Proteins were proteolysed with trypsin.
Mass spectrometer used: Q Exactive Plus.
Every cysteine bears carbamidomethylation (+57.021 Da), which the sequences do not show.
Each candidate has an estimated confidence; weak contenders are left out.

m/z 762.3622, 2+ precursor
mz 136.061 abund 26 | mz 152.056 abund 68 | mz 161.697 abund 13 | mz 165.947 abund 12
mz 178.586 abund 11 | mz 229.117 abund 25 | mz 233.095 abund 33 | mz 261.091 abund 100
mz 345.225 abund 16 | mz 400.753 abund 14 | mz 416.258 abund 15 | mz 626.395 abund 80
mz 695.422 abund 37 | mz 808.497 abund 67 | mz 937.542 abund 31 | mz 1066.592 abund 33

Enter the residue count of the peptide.
Peptide length = 13 residues.

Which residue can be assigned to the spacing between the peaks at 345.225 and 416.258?
The peaks are 71.033 apart, matching alanine (A) with residue mass 71.037.

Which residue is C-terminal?
Arginine, R.

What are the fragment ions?
y3 at 345.225 | y4 at 416.258 | y6 at 626.395 | b2 at 261.091 | y7-H3PO4 at 695.422 | y8-H3PO4 at 808.497 | y9-H3PO4 at 937.542 | y10-H3PO4 at 1066.592 | a2 at 233.095 | internal-EV at 229.117

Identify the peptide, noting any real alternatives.
MEVEELS[Phospho]PLALGR
Probability correct: 99%

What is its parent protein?
M-phase inducer phosphatase 2 (CDC25B, P30305), residues 243 to 255.

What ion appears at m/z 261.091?
The peak at m/z 261.091 belongs to b2, i.e. the first 2 residues (ME), charge 1+.